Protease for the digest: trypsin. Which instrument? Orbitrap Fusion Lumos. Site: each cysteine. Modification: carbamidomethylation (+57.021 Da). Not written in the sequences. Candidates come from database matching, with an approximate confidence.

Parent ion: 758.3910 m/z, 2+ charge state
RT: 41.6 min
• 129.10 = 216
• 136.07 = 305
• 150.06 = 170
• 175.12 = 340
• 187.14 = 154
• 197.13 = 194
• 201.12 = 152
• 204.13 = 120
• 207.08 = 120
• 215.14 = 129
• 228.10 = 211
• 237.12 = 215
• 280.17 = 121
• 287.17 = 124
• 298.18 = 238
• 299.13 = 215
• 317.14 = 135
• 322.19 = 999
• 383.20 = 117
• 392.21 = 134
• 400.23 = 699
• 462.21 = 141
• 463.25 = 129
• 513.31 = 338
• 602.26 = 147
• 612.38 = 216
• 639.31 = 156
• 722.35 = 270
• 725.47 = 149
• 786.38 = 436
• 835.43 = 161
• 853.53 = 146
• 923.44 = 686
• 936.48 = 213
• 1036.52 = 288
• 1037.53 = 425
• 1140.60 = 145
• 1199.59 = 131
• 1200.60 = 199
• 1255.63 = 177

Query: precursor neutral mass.
1514.767 Da, found by subtracting 1.00728 from the m/z and multiplying the difference by 2.

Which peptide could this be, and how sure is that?
LTTYTTLMQASTGK, probability 99%

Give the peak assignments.
204.13: y_2, 392.21: y_4, 463.25: y_5, 722.35: y_7, 835.43: y_8, 936.48: y_9, 1037.53: y_10, 1200.60: y_11, 215.14: b_2, 129.10: y_1-H2O, 287.17: y_3-H2O, 197.13: b_2-H2O, 298.18: b_3-H2O, 187.14: a_2, 317.14: internal ASTG, 136.07: Y immonium

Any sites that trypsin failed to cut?
Zero missed sites.

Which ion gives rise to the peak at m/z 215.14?
At m/z 215.14 the ion is b_2, which denotes the first 2 residues (LT), charge 1+.

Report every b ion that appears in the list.
b2.